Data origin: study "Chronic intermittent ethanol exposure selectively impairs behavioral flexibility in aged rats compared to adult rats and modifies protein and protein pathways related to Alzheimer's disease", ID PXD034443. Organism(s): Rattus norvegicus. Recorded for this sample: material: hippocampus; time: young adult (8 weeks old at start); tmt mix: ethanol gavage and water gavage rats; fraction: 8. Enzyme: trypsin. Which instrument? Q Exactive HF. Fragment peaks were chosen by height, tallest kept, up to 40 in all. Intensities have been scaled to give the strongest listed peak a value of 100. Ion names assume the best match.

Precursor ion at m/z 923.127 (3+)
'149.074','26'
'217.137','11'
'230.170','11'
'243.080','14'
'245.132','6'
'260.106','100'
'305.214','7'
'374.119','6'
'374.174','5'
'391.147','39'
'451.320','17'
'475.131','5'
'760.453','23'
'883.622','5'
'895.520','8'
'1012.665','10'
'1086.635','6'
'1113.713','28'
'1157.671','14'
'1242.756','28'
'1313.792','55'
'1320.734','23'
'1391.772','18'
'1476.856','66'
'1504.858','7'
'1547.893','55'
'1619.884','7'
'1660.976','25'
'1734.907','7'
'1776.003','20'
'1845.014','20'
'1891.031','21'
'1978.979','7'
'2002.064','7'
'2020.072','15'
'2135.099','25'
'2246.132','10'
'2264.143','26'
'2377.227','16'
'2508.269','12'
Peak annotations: y1 (451.320); y2 (883.622); y3 (1012.665); y4 (1113.713); y5 (1242.756); y6 (1313.792); y7 (1476.856); y8 (1547.893); y9 (1660.976); y10 (1776.003); y11 (1891.031); y12 (2020.072); y13 (2135.099); y14 (2264.143); y15 (2377.227); y16 (2508.269); b2 (260.106); b3 (391.147); y12-H2O (2002.064); y14-H2O (2246.132); b2-NH3 (243.080); b3-NH3 (374.119); int(ML-CO) (217.137); int(ML) (245.132); int(MLE) (374.174); int(DEDD) (475.131); tag ion (305.214)
Proposed sequence: MQMLEDEDDLAYAETEK(+304.21)K(+304.21)
Confidence in the match: very high
Modified residues: a TMTpro tag on K17 and a TMTpro tag on K18 | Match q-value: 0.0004 | Measured neutral mass: 2766.359 Da